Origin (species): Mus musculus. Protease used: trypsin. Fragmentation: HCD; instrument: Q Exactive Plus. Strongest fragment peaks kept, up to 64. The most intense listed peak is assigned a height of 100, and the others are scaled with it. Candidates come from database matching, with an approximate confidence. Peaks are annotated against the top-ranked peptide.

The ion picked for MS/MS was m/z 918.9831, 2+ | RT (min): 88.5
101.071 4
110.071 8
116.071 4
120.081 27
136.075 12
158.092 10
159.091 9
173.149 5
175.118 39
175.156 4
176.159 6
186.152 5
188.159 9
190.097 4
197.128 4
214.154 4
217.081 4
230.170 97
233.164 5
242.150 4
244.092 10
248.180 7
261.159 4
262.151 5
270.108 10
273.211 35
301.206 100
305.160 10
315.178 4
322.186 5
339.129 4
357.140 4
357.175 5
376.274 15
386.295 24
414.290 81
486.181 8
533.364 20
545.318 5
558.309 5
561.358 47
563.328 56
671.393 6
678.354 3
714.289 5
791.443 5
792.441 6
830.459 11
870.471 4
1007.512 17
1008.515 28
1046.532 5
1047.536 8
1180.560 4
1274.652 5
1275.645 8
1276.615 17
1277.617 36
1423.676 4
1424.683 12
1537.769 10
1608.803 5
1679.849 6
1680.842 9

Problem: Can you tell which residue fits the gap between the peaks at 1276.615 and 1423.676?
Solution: The peaks are 147.061 apart, matching phenylalanine (F) with residue mass 147.068.

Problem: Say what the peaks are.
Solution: 175.118 = y1 | 322.186 = y2 | 563.328 = y4 | 678.354 = y5 | 791.443 = y6 | 1007.512 = y8 | 1276.615 = y11 | 1423.676 = y12 | 301.206 = b1 | 414.290 = b2 | 561.358 = b3 | 830.459 = b6 | 1046.532 = b8 | 1274.652 = b10 | 158.092 = y1-NH3 | 305.160 = y2-NH3 | 545.318 = y4-H2O | 273.211 = a1 | 386.295 = a2 | 533.364 = a3 | 214.154 = int QL-CO | 217.081 = int SE | 233.164 = int LF-CO | 242.150 = int QL | 244.092 = int DQ | 261.159 = int LF | 270.108 = int PGD | 357.140 = int PGDS | 357.175 = int IDQ | 486.181 = int PGDSE | 101.071 = imm(Q) | 120.081 = imm(F) | 230.170 = intact tag

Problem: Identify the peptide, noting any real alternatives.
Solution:
  (tmt)-ALFPGDSEIDQLFR (0.99)

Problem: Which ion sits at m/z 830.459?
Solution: m/z 830.459 is b6: the first 6 residues (ALFPGD), charge 1+.

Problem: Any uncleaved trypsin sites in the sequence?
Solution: None were missed.